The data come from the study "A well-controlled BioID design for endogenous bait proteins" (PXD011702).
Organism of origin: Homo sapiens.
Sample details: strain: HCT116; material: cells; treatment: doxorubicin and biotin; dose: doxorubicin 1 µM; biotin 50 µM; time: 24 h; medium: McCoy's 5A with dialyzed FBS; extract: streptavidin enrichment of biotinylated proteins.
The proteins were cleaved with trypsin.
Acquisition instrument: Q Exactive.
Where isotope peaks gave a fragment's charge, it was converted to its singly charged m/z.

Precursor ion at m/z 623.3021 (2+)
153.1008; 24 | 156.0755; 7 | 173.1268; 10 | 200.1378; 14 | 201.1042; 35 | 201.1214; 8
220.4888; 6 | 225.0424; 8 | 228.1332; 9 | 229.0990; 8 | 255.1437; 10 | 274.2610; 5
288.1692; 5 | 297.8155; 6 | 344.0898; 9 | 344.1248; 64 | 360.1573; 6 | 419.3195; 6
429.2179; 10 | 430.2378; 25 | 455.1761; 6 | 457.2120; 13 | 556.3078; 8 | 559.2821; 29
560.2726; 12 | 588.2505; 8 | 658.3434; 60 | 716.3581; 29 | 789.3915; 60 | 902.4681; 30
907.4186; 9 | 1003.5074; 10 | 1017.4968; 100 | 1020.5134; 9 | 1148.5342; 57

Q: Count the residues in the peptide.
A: Residues: 11.

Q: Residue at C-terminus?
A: Arginine, i.e. R.

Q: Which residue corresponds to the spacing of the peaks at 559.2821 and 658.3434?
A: The spacing of 99.0613 matches valine (V), whose residue mass is 99.0684.

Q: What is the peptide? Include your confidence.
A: PMDLMVEASPR (confident, 99%)

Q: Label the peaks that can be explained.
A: 201.1042 a2 | 229.0990 b2 | 255.1437 y2-NH3 | 344.1248 b3 | 360.1573 internal MDL | 430.2378 y4 | 457.2120 b4 | 559.2821 y5 | 588.2505 b5 | 658.3434 y6 | 789.3915 y7 | 902.4681 y8 | 1017.4968 y9 | 1148.5342 y10

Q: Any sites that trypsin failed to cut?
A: Count: 0.